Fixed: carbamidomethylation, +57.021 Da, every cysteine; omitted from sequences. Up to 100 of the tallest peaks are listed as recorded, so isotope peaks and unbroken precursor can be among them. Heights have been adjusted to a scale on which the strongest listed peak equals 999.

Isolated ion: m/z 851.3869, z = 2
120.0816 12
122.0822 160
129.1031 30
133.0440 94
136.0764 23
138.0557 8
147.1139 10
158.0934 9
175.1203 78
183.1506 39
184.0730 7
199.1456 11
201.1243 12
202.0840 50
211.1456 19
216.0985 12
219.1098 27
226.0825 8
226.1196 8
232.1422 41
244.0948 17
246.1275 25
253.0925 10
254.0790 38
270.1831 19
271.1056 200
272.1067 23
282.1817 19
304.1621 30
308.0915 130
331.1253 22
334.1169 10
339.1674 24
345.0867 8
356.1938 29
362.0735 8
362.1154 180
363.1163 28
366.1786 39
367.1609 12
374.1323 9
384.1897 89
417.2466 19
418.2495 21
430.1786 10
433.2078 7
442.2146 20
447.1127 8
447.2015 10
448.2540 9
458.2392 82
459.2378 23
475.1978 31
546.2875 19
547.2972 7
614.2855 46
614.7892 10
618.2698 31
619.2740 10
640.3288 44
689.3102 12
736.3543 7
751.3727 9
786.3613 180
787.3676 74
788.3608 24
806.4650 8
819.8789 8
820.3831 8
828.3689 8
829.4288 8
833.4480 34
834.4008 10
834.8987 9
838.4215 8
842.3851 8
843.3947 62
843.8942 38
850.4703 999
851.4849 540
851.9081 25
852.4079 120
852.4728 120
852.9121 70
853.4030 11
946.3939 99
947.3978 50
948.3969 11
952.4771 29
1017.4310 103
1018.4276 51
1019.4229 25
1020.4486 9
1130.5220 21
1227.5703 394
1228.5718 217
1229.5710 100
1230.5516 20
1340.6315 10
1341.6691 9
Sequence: SNCLPIACPACPEGR, near certain
Mods: only the fixed ones; Chemical formula: C68H112N22O23S3; Calculated mass: 1700.7433 Da; Intensity explained: 39%; Cleavages seen: 12 of 14; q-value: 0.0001; Species: Ixodes scapularis; Observed mass: 1700.759 Da; Residues the ladder does not order: S1-N2, P12-E13
Assignments: immonium C(cam) = 133.0440, y1-NH3 = 158.0934, y1 = 175.1203, int. LP-CO = 183.1506, b2-H2O = 184.0730, b2 = 202.0840, int. LP = 211.1456, y2 = 232.1422, int. PIA = 282.1817, a3 = 334.1169, b3-NH3 = 345.0867, b3 = 362.1154, b3 iso1 = 363.1163, int. PIAC = 442.2146, y4 = 458.2392, b4 = 475.1978, y11^2 = 614.2855, y11^2 iso1 = 614.7892, y5 = 618.2698, y5 iso1 = 619.2740, y6 = 689.3102, y7 = 786.3613, y7 iso1 = 787.3676, parent-H2O^2 = 842.3851, y8 = 946.3939, y8 iso1 = 947.3978, y8 iso2 = 948.3969, y9 = 1017.4310, y9 iso1 = 1018.4276, y9 iso2 = 1019.4229, y10 = 1130.5220, y11 = 1227.5703, y11 iso1 = 1228.5718, y11 iso2 = 1229.5710

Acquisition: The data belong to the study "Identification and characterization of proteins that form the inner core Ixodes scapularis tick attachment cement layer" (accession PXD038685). The study covers Ixodes scapularis and Oryctolagus cuniculus. Sample details: extract: urea protein extract, trypsin digest. The digest was prepared with trypsin. The measurements were made on Q Exactive HF.